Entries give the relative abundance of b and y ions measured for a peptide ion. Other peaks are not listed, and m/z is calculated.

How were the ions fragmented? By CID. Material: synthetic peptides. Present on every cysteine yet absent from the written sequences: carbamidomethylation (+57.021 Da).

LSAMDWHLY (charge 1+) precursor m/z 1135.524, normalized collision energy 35
	403.201[1] <b4+>
	432.224[105] <y3+>
	518.228[5] <b5+>
	618.303[108] <y4+>
	704.307[27] <b6+>
	733.330[29] <y5+>
	841.366[544] <b7+>
	864.371[23] <y6+>
	935.408[51] <y7+>
	954.450[999] <b8+>
	1022.440[11] <y8+>

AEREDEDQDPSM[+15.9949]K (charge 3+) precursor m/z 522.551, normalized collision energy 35
	147.113[1] <y1+>
	179.098[2] <b3++>
	191.094[1] <y3++>
	201.087[23] <b2+>
	239.620[66] <y4++>
	294.148[10] <y2+>
	297.134[37] <y5++>
	301.132[25] <b5++>
	357.188[30] <b3+>
	361.163[81] <y6++>
	365.654[30] <b6++>
	381.180[25] <y3+>
	418.676[42] <y7++>
	423.167[245] <b7++>
	478.233[999] <y4+>
	486.231[36] <b4+>
	487.197[371] <b8++>
	540.711[12] <y9++>
	544.710[640] <b9++>
	593.236[386] <b10++>
	593.260[386] <y5+>
	601.258[82] <b5+>
	605.232[23] <y10++>
	636.752[20] <b11++>
	683.283[70] <y11++>
	710.270[63] <b12++>
	721.319[68] <y6+>
	730.300[118] <b6+>
	836.345[28] <y7+>
	845.327[94] <b7+>
	965.388[2] <y8+>
	973.386[26] <b8+>
	1088.413[22] <b9+>

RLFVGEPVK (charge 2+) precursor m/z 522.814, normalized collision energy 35
	147.113[6] <y1+>
	246.181[32] <y2+>
	265.153[2] <y5++>
	270.192[9] <b2+>
	287.179[3] <b5++>
	343.234[477] <y3+>
	351.700[21] <b6++>
	388.221[9] <y7++>
	400.227[54] <b7++>
	417.261[30] <b3+>
	449.761[27] <b8++>
	472.277[9] <y4+>
	516.329[131] <b4+>
	529.298[23] <y5+>
	573.351[68] <b5+>
	628.366[21] <y6+>
	702.393[999] <b6+>
	775.435[23] <y7+>
	799.446[33] <b7+>
	888.519[29] <y8+>
	898.515[449] <b8+>

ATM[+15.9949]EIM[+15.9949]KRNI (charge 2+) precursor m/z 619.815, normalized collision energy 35
	246.145[151] <y2+>
	320.127[18] <b3+>
	402.246[539] <y3+>
	449.170[201] <b4+>
	460.255[23] <y7++>
	497.246[447] <b8++>
	530.341[271] <y4+>
	533.773[426] <y8++>
	554.268[999] <b9++>
	584.297[306] <y9++>
	677.376[466] <y5+>
	709.290[180] <b6+>
	790.460[290] <y6+>
	837.384[9] <b7+>
	919.503[184] <y7+>

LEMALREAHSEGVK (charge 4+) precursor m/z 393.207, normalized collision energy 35
	147.113[6] <y1+>
	152.105[7] <y3++>
	219.450[1] <y6+++>
	243.129[85] <y7+++>
	243.134[85] <b2+>
	246.181[2] <y2+>
	260.142[9] <y5++>
	286.143[2] <y8+++>
	303.203[10] <y3+>
	328.672[7] <y6++>
	338.177[4] <y9+++>
	351.183[20] <b9+++>
	357.702[3] <b6++>
	364.190[49] <y7++>
	374.174[6] <b3+>
	380.194[4] <b10+++>
	399.551[20] <y11+++>
	422.223[6] <b7++>
	423.208[5] <b11+++>
	432.245[5] <y4+>
	442.215[6] <b12+++>
	443.231[999] <y12+++>
	445.212[6] <b4+>
	457.742[1] <b8++>
	486.245[307] <y13+++>
	506.762[3] <y9++>
	519.277[20] <y5+>
	526.271[6] <b9++>
	558.296[3] <b5+>
	563.304[10] <y10++>
	598.823[38] <y11++>
	634.309[1] <b11++>
	656.336[10] <y6+>
	662.819[18] <b12++>
	712.354[3] <b13++>
	714.397[1] <b6+>
	727.373[1] <y7+>
	843.439[1] <b7+>
	914.476[1] <b8+>
	1051.535[1] <b9+>